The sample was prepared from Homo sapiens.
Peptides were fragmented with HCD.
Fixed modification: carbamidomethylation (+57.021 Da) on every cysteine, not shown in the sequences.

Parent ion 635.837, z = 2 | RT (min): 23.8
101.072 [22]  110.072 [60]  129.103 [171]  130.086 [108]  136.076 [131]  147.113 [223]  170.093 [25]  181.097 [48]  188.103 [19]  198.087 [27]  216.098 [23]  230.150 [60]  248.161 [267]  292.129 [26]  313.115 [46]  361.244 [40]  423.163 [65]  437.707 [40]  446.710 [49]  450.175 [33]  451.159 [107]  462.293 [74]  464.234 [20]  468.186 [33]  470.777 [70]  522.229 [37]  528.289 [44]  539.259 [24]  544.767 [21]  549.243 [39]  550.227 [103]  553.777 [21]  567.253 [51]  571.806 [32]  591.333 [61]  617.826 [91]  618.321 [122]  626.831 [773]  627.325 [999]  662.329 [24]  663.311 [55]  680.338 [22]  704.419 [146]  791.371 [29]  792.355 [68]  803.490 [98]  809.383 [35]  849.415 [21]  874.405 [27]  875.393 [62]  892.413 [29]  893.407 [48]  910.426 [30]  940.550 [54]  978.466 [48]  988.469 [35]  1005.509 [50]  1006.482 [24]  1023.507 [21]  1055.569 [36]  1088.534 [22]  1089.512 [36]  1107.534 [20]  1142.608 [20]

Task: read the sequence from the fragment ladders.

The precursor appears at m/z 635.837 with charge 2+; its neutral mass is 1269.659 Da.

y ions read from the C-terminal end; the starting point is water plus a proton (19.018):
y1 147.113: +128.095 = K
y2 248.161: +101.048 = T
y3 361.244: +113.083 = L/I
y4 462.293: +101.049 = T
y5 591.333: +129.040 = E
y6 704.419: +113.086 = L/I
y7 803.490: +99.071 = V
y8 940.550: +137.060 = H
y9 1055.569: +115.019 = D
y10 1142.608: +87.039 = S
MH+ minus the last y ion: 128.06 = Q

b ions, from the N-terminus, starting at a proton (1.007):
b2 216.098: +215.091 = maybe N + T, or Q + S; order not shown
b4 468.186: +252.088 = maybe D + H; order not shown
b5 567.253: +99.067 = V
b6 680.338: +113.085 = L/I
b7 809.383: +129.045 = E
b8 910.426: +101.043 = T
b9 1023.507: +113.081 = L/I
Remainder from the last b ion to MH+ minus water: 229.15 = maybe K + T; order not shown

Sequence matched: QSDHVIETLTK (theoretical mass 1269.656 Da). Note that the steps do not separate L from I.

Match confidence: firm
Peak assignments: [(101.07, "a(1)+"), (110.07, "Imm-H"), (129.10, "y(1)-H2O+"), (130.09, "y(1)-NH3+"), (147.11, "y(1)+"), (188.10, "a(2)+"), (198.09, "b(2)-H2O+"), (216.10, "b(2)+"), (230.15, "y(2)-H2O+"), (248.16, "y(2)+"), (313.12, "b(3)-H2O+"), (361.24, "y(3)+"), (446.71, "b(8)-H2O++"), (450.18, "b(4)-H2O+"), (451.16, "b(4)-NH3+"), (462.29, "y(4)+"), (468.19, "b(4)+"), (470.78, "y(8)++"), (528.29, "y(9)++"), (539.26, "a(5)+"), (549.24, "b(5)-H2O+"), (550.23, "b(5)-NH3+"), (553.78, "b(10)-H2O++"), (567.25, "b(5)+"), (571.81, "y(10)++"), (591.33, "y(5)+"), (626.83, "parent-H2O++"), (627.33, "parent-NH3++"), (662.33, "b(6)-H2O+"), (663.31, "b(6)-NH3+"), (680.34, "b(6)+"), (704.42, "y(6)+"), (791.37, "b(7)-H2O+"), (792.36, "b(7)-NH3+"), (803.49, "y(7)+"), (809.38, "b(7)+"), (892.41, "b(8)-H2O+"), (893.41, "b(8)-NH3+"), (910.43, "b(8)+"), (940.55, "y(8)+"), (1005.51, "b(9)-H2O+"), (1006.48, "b(9)-NH3+"), (1023.51, "b(9)+"), (1055.57, "y(9)+"), (1107.53, "b(10)-NH3+"), (1142.61, "y(10)+")]